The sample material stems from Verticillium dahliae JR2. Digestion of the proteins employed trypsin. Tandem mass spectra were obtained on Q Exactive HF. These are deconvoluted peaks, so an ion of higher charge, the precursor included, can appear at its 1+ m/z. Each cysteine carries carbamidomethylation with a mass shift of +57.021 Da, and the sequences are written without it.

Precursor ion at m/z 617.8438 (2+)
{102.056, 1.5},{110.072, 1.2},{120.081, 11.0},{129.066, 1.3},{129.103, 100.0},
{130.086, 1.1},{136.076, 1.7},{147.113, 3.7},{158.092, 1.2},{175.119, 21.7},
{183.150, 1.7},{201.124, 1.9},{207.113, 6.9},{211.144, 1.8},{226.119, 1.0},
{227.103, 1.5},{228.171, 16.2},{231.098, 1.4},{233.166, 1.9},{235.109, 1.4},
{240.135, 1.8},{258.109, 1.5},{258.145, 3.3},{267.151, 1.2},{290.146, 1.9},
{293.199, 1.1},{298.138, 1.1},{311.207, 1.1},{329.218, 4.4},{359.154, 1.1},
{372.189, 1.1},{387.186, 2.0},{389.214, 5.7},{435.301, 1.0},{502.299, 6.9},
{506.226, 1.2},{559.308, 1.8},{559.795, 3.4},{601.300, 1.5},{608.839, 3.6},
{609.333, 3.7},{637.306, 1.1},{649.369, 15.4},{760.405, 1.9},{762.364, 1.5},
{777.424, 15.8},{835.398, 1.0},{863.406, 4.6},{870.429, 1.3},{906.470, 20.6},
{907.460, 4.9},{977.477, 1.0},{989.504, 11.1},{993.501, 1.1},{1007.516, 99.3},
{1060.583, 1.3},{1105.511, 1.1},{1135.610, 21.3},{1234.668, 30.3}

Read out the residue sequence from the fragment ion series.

The precursor at m/z 617.8438, charge 2+, has a neutral mass of 1233.673 Da.

Reading from the C-terminal end, the y series starts at water plus a proton (19.018):
y1 175.119: +156.101 = R
y2 290.146: +115.027 = D
y3 389.214: +99.068 = V
y4 502.299: +113.085 = L/I
y5 649.369: +147.070 = F
y6 777.424: +128.055 = Q
y7 906.470: +129.046 = E
y8 1007.516: +101.046 = T
y9 1135.610: +128.094 = K
Remaining mass between the last y ion and MH+: 99.07 = V

b series read N-terminus first; origin at a proton (1.007):
b2 228.171: +227.164 = a gap that could be K + V
b3 329.218: +101.047 = T

Answer: the peptide is VKTEQFLVDR, with calculated mass 1233.672 Da. The mass differences alone cannot distinguish L from I.

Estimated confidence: 0.99
Ion assignments:
- immonium E, 102.056
- immonium F, 120.081
- y1-NH3, 158.092
- y1, 175.119
- b2-NH3, 211.144
- b2, 228.171
- int. TE, 231.098
- int. EQ, 258.109
- y2, 290.146
- b3-H2O, 311.207
- b3, 329.218
- int. TEQ, 359.154
- y3-NH3, 372.189
- y3, 389.214
- y4, 502.299
- int. TEQF, 506.226
- y9-H2O^2, 559.308
- y9-NH3^2, 559.795
- precursor-H2O^2, 608.839
- precursor-NH3^2, 609.333
- y5, 649.369
- y6-NH3, 760.405
- y6, 777.424
- y7, 906.470
- y8-H2O, 989.504
- y8, 1007.516
- y9, 1135.610